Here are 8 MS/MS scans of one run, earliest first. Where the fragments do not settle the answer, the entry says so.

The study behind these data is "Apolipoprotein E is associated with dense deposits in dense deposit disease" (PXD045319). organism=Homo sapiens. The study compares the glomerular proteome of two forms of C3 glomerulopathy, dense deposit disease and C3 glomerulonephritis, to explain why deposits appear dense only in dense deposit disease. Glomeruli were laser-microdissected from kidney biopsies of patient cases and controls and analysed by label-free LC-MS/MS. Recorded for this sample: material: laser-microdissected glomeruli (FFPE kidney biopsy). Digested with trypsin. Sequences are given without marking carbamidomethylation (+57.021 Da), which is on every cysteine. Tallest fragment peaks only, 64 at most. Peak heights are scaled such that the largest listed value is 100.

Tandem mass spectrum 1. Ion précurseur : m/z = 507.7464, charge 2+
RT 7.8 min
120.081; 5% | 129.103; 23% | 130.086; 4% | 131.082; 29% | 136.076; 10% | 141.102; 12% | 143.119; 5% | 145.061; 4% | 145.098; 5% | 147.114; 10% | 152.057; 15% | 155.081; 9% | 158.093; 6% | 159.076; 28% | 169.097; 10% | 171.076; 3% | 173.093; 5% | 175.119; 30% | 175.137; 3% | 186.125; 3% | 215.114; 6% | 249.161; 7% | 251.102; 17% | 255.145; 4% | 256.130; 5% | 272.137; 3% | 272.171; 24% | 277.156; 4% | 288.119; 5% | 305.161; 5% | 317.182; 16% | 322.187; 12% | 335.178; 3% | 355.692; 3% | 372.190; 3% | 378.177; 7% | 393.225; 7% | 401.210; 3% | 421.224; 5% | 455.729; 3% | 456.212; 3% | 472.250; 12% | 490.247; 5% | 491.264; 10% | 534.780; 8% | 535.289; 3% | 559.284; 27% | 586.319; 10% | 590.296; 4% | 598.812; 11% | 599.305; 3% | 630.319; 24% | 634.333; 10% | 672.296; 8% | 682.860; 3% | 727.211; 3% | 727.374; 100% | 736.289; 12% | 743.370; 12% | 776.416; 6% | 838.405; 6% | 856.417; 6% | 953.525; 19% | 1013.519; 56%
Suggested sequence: SAQ(deam)PASAEPR
Estimated probability: 99%
Bonds covered: 8 of 9; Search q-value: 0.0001; Source protein: Talin-1 (TLN1, Q9Y490); Protein's organism: Homo sapiens
Interpreted peaks:
120.081; 5% [?] | 129.103; 23% [?] | 130.086; 4% [?] | 131.082; 29% [a2] | 136.076; 10% [?] | 141.102; 12% [internal PA-CO] | 143.119; 5% [?] | 145.061; 4% [?] | 145.098; 5% [?] | 147.114; 10% [?] | 152.057; 15% [?] | 155.081; 9% [?] | 158.093; 6% [y1-NH3] | 159.076; 28% [b2] | 169.097; 10% [internal PA] | 171.076; 3% [?] | 173.093; 5% [?] | 175.119; 30% [y1] | 175.137; 3% [?] | 186.125; 3% [?] | 215.114; 6% [?] | 249.161; 7% [?] | 251.102; 17% [?] | 255.145; 4% [y2-NH3] | 256.130; 5% [internal PAS] | 272.137; 3% [?] | 272.171; 24% [y2] | 277.156; 4% [?] | 288.119; 5% [b3] | 305.161; 5% [?] | 317.182; 16% [?] | 322.187; 12% [?] | 335.178; 3% [?] | 355.692; 3% [?] | 372.190; 3% [?] | 378.177; 7% [?] | 393.225; 7% [?] | 401.210; 3% [y3] | 421.224; 5% [?] | 455.729; 3% [?] | 456.212; 3% [b5] | 472.250; 12% [y4] | 490.247; 5% [?] | 491.264; 10% [?] | 534.780; 8% [?] | 535.289; 3% [?] | 559.284; 27% [y5] | 586.319; 10% [?] | 590.296; 4% [?] | 598.812; 11% [?] | 599.305; 3% [?] | 630.319; 24% [y6] | 634.333; 10% [?] | 672.296; 8% [?] | 682.860; 3% [?] | 727.211; 3% [?] | 727.374; 100% [y7] | 736.289; 12% [?] | 743.370; 12% [?] | 776.416; 6% [?] | 838.405; 6% [y8-H2O] | 856.417; 6% [y8] | 953.525; 19% [?] | 1013.519; 56% [?]

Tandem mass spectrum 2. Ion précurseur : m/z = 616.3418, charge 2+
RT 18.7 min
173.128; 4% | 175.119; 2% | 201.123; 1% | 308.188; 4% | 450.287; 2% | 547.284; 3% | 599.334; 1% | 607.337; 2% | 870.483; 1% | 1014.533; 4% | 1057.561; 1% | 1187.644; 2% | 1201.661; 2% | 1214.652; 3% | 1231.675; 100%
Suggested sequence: SLGSALRPSTSR
Estimated probability: 90%
Bonds covered: 3 of 11; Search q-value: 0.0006; Source protein: Vimentin (VIM, P08670); Protein's organism: Homo sapiens
Interpreted peaks:
173.128; 4% [a2] | 175.119; 2% [y1] | 201.123; 1% [b2] | 308.188; 4% [?] | 450.287; 2% [?] | 547.284; 3% [y5] | 599.334; 1% [?] | 607.337; 2% [precursor-H2O²⁺] | 870.483; 1% [y8-NH3] | 1014.533; 4% [y10-NH3] | 1057.561; 1% [b11] | 1187.644; 2% [?] | 1201.661; 2% [?] | 1214.652; 3% [?] | 1231.675; 100% [precursor]

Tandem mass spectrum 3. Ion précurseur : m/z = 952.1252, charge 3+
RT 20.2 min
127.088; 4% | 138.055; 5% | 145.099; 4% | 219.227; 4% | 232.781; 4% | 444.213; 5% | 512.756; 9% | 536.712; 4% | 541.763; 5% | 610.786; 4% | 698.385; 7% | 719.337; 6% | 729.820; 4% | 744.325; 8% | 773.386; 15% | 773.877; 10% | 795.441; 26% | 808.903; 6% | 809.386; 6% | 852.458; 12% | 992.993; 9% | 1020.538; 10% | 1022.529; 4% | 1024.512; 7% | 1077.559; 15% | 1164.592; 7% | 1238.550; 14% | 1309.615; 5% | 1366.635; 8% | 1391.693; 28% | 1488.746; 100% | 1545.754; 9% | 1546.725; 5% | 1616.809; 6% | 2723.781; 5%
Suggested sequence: GAP(ox)GEKGEGGP(ox)P(ox)GVAGPP(ox)GGSGPAGPP(ox)GPQGVK
Estimated probability: 30%
Interpreted peaks:
127.088; 4% [?] | 138.055; 5% [?] | 145.099; 4% [?] | 219.227; 4% [?] | 232.781; 4% [?] | 444.213; 5% [?] | 512.756; 9% [?] | 536.712; 4% [?] | 541.763; 5% [?] | 610.786; 4% [b14-H2O²⁺] | 698.385; 7% [y7] | 719.337; 6% [?] | 729.820; 4% [?] | 744.325; 8% [?] | 773.386; 15% [y18²⁺] | 773.877; 10% [?] | 795.441; 26% [y8] | 808.903; 6% [y19²⁺] | 809.386; 6% [?] | 852.458; 12% [y9] | 992.993; 9% [?] | 1020.538; 10% [y11] | 1022.529; 4% [?] | 1024.512; 7% [?] | 1077.559; 15% [y12] | 1164.592; 7% [y13] | 1238.550; 14% [b14] | 1309.615; 5% [b15] | 1366.635; 8% [b16] | 1391.693; 28% [y16] | 1488.746; 100% [y17] | 1545.754; 9% [y18] | 1546.725; 5% [?] | 1616.809; 6% [y19] | 2723.781; 5% [?]

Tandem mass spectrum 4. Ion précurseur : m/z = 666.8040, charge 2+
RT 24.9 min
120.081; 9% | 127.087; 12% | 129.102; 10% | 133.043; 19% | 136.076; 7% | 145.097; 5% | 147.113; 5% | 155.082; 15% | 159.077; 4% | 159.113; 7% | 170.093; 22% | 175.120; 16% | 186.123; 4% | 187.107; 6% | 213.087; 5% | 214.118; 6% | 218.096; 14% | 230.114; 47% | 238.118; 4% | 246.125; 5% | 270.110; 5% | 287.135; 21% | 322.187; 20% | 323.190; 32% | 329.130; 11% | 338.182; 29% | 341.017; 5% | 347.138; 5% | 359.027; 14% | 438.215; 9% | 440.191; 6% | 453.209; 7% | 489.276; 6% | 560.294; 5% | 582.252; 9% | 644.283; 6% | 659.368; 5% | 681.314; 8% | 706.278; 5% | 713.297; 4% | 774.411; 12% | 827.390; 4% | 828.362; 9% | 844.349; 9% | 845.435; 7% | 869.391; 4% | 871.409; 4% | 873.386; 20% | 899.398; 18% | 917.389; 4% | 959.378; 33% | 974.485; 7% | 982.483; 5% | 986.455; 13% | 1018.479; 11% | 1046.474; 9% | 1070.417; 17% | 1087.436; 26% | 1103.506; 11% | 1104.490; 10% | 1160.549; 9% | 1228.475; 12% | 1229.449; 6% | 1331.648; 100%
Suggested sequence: VSCISSHGAFGPN
Estimated probability: 99%
Bonds covered: 7 of 12; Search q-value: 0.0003; Source protein: Laminin subunit alpha-5 (LAMA5, O15230); Protein's organism: Homo sapiens
Interpreted peaks:
120.081; 9% [imm. F] | 127.087; 12% [?] | 129.102; 10% [?] | 133.043; 19% [imm. C(cam)] | 136.076; 7% [?] | 145.097; 5% [?] | 147.113; 5% [?] | 155.082; 15% [?] | 159.077; 4% [?] | 159.113; 7% [a2] | 170.093; 22% [?] | 175.120; 16% [?] | 186.123; 4% [?] | 187.107; 6% [b2] | 213.087; 5% [y2-NH3] | 214.118; 6% [?] | 218.096; 14% [?] | 230.114; 47% [y2] | 238.118; 4% [?] | 246.125; 5% [?] | 270.110; 5% [y3-NH3] | 287.135; 21% [y3] | 322.187; 20% [?] | 323.190; 32% [?] | 329.130; 11% [b3-H2O] | 338.182; 29% [?] | 341.017; 5% [?] | 347.138; 5% [b3] | 359.027; 14% [?] | 438.215; 9% [?] | 440.191; 6% [?] | 453.209; 7% [?] | 489.276; 6% [?] | 560.294; 5% [?] | 582.252; 9% [?] | 644.283; 6% [?] | 659.368; 5% [?] | 681.314; 8% [?] | 706.278; 5% [?] | 713.297; 4% [?] | 774.411; 12% [?] | 827.390; 4% [?] | 828.362; 9% [b8] | 844.349; 9% [?] | 845.435; 7% [?] | 869.391; 4% [?] | 871.409; 4% [a9] | 873.386; 20% [y9] | 899.398; 18% [b9] | 917.389; 4% [?] | 959.378; 33% [?] | 974.485; 7% [?] | 982.483; 5% [?] | 986.455; 13% [y10] | 1018.479; 11% [a10] | 1046.474; 9% [b10] | 1070.417; 17% [?] | 1087.436; 26% [?] | 1103.506; 11% [b11] | 1104.490; 10% [?] | 1160.549; 9% [?] | 1228.475; 12% [?] | 1229.449; 6% [?] | 1331.648; 100% [?]

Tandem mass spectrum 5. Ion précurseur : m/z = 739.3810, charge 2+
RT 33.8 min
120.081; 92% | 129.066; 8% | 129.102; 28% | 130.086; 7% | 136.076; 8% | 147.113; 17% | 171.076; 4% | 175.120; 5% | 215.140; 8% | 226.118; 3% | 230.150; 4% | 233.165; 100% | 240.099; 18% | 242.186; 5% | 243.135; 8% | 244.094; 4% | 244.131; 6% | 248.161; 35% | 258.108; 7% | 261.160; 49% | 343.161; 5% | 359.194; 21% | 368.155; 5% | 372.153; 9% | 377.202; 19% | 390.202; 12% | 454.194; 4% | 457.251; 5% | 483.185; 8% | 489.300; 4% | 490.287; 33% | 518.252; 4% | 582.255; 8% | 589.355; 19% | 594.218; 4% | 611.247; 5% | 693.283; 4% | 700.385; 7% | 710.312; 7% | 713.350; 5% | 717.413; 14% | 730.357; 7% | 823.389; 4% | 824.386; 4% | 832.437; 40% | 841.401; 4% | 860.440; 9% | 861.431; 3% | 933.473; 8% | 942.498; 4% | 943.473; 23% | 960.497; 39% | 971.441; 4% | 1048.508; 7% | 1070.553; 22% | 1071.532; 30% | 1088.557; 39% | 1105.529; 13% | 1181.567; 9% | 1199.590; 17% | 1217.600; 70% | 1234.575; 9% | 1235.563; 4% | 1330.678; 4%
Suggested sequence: FLEQQN(deam)QVLETK
Estimated probability: 98%
Bonds covered: 11 of 11; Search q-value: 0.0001
Interpreted peaks:
120.081; 92% [imm. F] | 129.066; 8% [?] | 129.102; 28% [y1-H2O] | 130.086; 7% [y1-NH3] | 136.076; 8% [?] | 147.113; 17% [y1] | 171.076; 4% [?] | 175.120; 5% [?] | 215.140; 8% [internal LE-CO] | 226.118; 3% [?] | 230.150; 4% [y2-H2O] | 233.165; 100% [a2] | 240.099; 18% [internal EQ-H2O] | 242.186; 5% [?] | 243.135; 8% [internal LE] | 244.094; 4% [internal QN(deam)] | 244.131; 6% [?] | 248.161; 35% [y2] | 258.108; 7% [internal EQ] | 261.160; 49% [b2] | 343.161; 5% [internal N(deam)QV] | 359.194; 21% [y3-H2O] | 368.155; 5% [?] | 372.153; 9% [internal QQN(deam)] | 377.202; 19% [y3] | 390.202; 12% [b3] | 454.194; 4% [?] | 457.251; 5% [?] | 483.185; 8% [?] | 489.300; 4% [?] | 490.287; 33% [y4] | 518.252; 4% [?] | 582.255; 8% [?] | 589.355; 19% [y5] | 594.218; 4% [?] | 611.247; 5% [?] | 693.283; 4% [?] | 700.385; 7% [y6-NH3] | 710.312; 7% [?] | 713.350; 5% [?] | 717.413; 14% [y6] | 730.357; 7% [?] | 823.389; 4% [?] | 824.386; 4% [?] | 832.437; 40% [y7] | 841.401; 4% [?] | 860.440; 9% [?] | 861.431; 3% [?] | 933.473; 8% [?] | 942.498; 4% [?] | 943.473; 23% [y8-NH3] | 960.497; 39% [y8] | 971.441; 4% [b8-NH3] | 1048.508; 7% [?] | 1070.553; 22% [y9-H2O] | 1071.532; 30% [y9-NH3] | 1088.557; 39% [y9] | 1105.529; 13% [?] | 1181.567; 9% [?] | 1199.590; 17% [y10-H2O] | 1217.600; 70% [y10] | 1234.575; 9% [?] | 1235.563; 4% [?] | 1330.678; 4% [y11]

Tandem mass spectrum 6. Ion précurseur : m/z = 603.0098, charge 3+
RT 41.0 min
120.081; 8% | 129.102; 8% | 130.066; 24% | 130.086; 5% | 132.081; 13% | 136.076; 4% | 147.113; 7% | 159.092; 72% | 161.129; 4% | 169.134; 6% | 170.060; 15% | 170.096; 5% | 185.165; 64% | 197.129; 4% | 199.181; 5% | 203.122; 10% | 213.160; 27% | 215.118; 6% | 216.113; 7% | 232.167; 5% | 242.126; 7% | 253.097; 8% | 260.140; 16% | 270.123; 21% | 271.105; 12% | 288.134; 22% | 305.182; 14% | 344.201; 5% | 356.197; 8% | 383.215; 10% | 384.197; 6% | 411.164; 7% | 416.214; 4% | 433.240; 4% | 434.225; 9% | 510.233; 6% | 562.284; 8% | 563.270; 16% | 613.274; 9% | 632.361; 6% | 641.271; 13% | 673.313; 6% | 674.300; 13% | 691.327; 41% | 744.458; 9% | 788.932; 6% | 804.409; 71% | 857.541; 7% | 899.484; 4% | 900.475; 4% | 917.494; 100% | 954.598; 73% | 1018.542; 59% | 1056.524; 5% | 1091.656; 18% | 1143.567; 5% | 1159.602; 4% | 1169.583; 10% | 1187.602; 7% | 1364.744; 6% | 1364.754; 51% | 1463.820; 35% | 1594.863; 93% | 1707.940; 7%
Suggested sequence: VIMVTGDHPITAK(ac)AIAK
Estimated probability: 80%
Interpreted peaks:
120.081; 8% [?] | 129.102; 8% [y1-H2O] | 130.066; 24% [?] | 130.086; 5% [y1-NH3] | 132.081; 13% [?] | 136.076; 4% [?] | 147.113; 7% [y1] | 159.092; 72% [?] | 161.129; 4% [?] | 169.134; 6% [?] | 170.060; 15% [?] | 170.096; 5% [?] | 185.165; 64% [a2] | 197.129; 4% [?] | 199.181; 5% [?] | 203.122; 10% [?] | 213.160; 27% [b2] | 215.118; 6% [?] | 216.113; 7% [?] | 232.167; 5% [?] | 242.126; 7% [?] | 253.097; 8% [?] | 260.140; 16% [?] | 270.123; 21% [?] | 271.105; 12% [?] | 288.134; 22% [?] | 305.182; 14% [?] | 344.201; 5% [b3] | 356.197; 8% [?] | 383.215; 10% [?] | 384.197; 6% [?] | 411.164; 7% [internal TGDH] | 416.214; 4% [?] | 433.240; 4% [?] | 434.225; 9% [?] | 510.233; 6% [?] | 562.284; 8% [?] | 563.270; 16% [?] | 613.274; 9% [?] | 632.361; 6% [y12²⁺] | 641.271; 13% [?] | 673.313; 6% [?] | 674.300; 13% [?] | 691.327; 41% [?] | 744.458; 9% [y7] | 788.932; 6% [y15-H2O²⁺] | 804.409; 71% [?] | 857.541; 7% [y8] | 899.484; 4% [?] | 900.475; 4% [?] | 917.494; 100% [?] | 954.598; 73% [y9] | 1018.542; 59% [?] | 1056.524; 5% [?] | 1091.656; 18% [y10] | 1143.567; 5% [?] | 1159.602; 4% [?] | 1169.583; 10% [?] | 1187.602; 7% [?] | 1364.744; 6% [?] | 1364.754; 51% [y13] | 1463.820; 35% [y14] | 1594.863; 93% [y15] | 1707.940; 7% [y16]

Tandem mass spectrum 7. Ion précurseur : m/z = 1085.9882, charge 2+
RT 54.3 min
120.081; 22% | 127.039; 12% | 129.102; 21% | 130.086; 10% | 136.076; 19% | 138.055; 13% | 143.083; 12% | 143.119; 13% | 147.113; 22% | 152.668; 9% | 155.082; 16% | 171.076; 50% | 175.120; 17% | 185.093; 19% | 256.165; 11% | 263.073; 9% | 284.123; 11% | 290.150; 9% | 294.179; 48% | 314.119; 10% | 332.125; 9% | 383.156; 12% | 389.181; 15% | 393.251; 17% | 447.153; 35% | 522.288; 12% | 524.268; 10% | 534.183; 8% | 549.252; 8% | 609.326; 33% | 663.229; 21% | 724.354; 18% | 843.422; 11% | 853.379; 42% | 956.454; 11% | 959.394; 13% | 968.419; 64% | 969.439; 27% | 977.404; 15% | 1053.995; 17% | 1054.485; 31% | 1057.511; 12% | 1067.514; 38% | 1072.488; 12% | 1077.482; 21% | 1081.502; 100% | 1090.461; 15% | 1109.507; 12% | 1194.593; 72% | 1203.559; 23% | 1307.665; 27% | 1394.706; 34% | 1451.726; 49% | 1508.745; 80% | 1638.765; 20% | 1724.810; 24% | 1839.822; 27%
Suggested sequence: PSM(ox)DSEGGSLLLDEDSEVFK
Estimated probability: 80%
Close rivals: P(ox)SMDSEGGSLLLDEDSEVFK (confidence 15%)
These differ only in where the modification sits.
Source protein: PDZ and LIM domain protein 2 (PDLIM2, Q96JY6); Protein's organism: Homo sapiens
Interpreted peaks for the leading candidate:
120.081; 22% [imm. F] | 127.039; 12% [?] | 129.102; 21% [y1-H2O] | 130.086; 10% [y1-NH3] | 136.076; 19% [?] | 138.055; 13% [?] | 143.083; 12% [?] | 143.119; 13% [?] | 147.113; 22% [y1] | 152.668; 9% [?] | 155.082; 16% [?] | 171.076; 50% [?] | 175.120; 17% [?] | 185.093; 19% [b2] | 256.165; 11% [?] | 263.073; 9% [?] | 284.123; 11% [?] | 290.150; 9% [?] | 294.179; 48% [y2] | 314.119; 10% [b3-H2O] | 332.125; 9% [b3] | 383.156; 12% [b4-CH4SO] | 389.181; 15% [?] | 393.251; 17% [y3] | 447.153; 35% [b4] | 522.288; 12% [y4] | 524.268; 10% [?] | 534.183; 8% [b5] | 549.252; 8% [?] | 609.326; 33% [y5] | 663.229; 21% [b6] | 724.354; 18% [y6] | 843.422; 11% [?] | 853.379; 42% [y7] | 956.454; 11% [?] | 959.394; 13% [b10-H2O] | 968.419; 64% [y8] | 969.439; 27% [?] | 977.404; 15% [b10] | 1053.995; 17% [?] | 1054.485; 31% [?] | 1057.511; 12% [?] | 1067.514; 38% [?] | 1072.488; 12% [?] | 1077.482; 21% [precursor-NH3²⁺] | 1081.502; 100% [y9] | 1090.461; 15% [b11] | 1109.507; 12% [?] | 1194.593; 72% [y10] | 1203.559; 23% [b12] | 1307.665; 27% [y11] | 1394.706; 34% [y12] | 1451.726; 49% [y13] | 1508.745; 80% [y14] | 1638.765; 20% [?] | 1724.810; 24% [y16] | 1839.822; 27% [y17]

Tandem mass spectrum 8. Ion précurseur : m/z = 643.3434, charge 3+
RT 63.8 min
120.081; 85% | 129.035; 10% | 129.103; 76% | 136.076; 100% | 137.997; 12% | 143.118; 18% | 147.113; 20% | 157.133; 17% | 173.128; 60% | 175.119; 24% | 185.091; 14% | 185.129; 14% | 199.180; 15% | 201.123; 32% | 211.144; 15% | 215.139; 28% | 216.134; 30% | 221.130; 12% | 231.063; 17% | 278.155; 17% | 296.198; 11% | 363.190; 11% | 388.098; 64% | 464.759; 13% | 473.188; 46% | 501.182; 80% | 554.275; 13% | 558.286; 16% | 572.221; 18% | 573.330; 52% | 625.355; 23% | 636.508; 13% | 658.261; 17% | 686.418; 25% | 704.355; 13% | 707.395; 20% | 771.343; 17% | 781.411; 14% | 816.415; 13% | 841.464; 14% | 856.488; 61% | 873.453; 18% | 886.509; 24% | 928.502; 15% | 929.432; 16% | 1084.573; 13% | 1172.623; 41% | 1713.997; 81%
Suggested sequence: CRPDQ(deam)LTGLSLLPLSEK
Estimated probability: 55%
Close rivals: CR(cit)PDQLTGLSLLPLSEK (confidence 30%)
These differ only in where the modification sits.
Source protein: Plectin (PLEC, Q15149); Protein's organism: Homo sapiens
Interpreted peaks for the leading candidate:
120.081; 85% [?] | 129.035; 10% [?] | 129.103; 76% [y1-H2O] | 136.076; 100% [?] | 137.997; 12% [?] | 143.118; 18% [?] | 147.113; 20% [y1] | 157.133; 17% [?] | 173.128; 60% [?] | 175.119; 24% [?] | 185.091; 14% [?] | 185.129; 14% [?] | 199.180; 15% [?] | 201.123; 32% [?] | 211.144; 15% [?] | 215.139; 28% [?] | 216.134; 30% [?] | 221.130; 12% [?] | 231.063; 17% [?] | 278.155; 17% [?] | 296.198; 11% [?] | 363.190; 11% [y3] | 388.098; 64% [?] | 464.759; 13% [?] | 473.188; 46% [?] | 501.182; 80% [?] | 554.275; 13% [?] | 558.286; 16% [?] | 572.221; 18% [?] | 573.330; 52% [y5] | 625.355; 23% [?] | 636.508; 13% [?] | 658.261; 17% [b5] | 686.418; 25% [y6] | 704.355; 13% [?] | 707.395; 20% [?] | 771.343; 17% [b6] | 781.411; 14% [?] | 816.415; 13% [?] | 841.464; 14% [?] | 856.488; 61% [?] | 873.453; 18% [?] | 886.509; 24% [y8] | 928.502; 15% [?] | 929.432; 16% [b8] | 1084.573; 13% [?] | 1172.623; 41% [?] | 1713.997; 81% [?]